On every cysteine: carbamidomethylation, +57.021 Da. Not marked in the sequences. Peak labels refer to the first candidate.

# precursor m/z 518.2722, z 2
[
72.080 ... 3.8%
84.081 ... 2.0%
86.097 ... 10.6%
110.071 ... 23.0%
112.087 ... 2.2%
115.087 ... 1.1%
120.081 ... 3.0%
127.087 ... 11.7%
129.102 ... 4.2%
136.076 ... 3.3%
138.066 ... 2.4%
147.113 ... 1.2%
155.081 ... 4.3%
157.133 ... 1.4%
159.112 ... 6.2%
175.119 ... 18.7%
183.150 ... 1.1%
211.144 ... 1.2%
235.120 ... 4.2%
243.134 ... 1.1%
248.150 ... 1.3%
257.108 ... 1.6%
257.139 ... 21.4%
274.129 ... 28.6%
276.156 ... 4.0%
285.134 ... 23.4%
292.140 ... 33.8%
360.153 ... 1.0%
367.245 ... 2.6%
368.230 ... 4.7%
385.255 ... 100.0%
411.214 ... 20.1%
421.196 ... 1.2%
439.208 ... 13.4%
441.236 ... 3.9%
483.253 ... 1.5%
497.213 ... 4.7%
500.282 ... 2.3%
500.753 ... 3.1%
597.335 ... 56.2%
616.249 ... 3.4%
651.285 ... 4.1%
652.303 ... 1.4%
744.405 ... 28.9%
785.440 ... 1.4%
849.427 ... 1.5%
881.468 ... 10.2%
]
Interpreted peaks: 86.097 = L/I immonium; 110.071 = H immonium; 112.087 = R-NH3 immonium; 120.081 = F immonium; 127.087 = a2; 155.081 = b2; 175.119 = y1; 183.150 = internal PL-CO; 211.144 = internal PL; 235.120 = internal PH; 257.139 = internal HF-CO; 274.129 = b3-H2O; 285.134 = internal HF; 292.140 = b3; 360.153 = internal FPD; 367.245 = y3-H2O; 368.230 = y3-NH3; 385.255 = y3; 411.214 = a4; 421.196 = b4-H2O; 439.208 = b4; 441.236 = y7 2+; 483.253 = y4-NH3; 497.213 = internal HFPD; 500.282 = y4; 597.335 = y5; 651.285 = b6; 744.405 = y6; 881.468 = y7
Ranked matches: {"GPHFPDPLR": "high, 99%"}
Modifications: none
Formula: C48H70N14O12
Calculated mass: 1034.5298 Da
Source protein: Uroporphyrinogen decarboxylase (SMACR_04821, A0A8S8ZYJ6)
Organism: Sordaria macrospora
Precursor neutral mass: 1034.530 Da
Residues the ladder does not order: G1-P2, P7-L8

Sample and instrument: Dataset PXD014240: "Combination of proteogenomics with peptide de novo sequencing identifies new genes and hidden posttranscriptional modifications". Taxon: Sordaria macrospora. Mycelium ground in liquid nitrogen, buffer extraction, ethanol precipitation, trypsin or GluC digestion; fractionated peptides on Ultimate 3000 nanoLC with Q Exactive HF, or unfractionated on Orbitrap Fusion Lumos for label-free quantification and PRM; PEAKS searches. Sample conditions: strain: R19027 (wild type); genotype: wild type; genome: PRJNA391581; material: mycelium; time: 7 days; medium: BMM liquid medium; method: trypsin digestion, pH 8. Digestion: trypsin.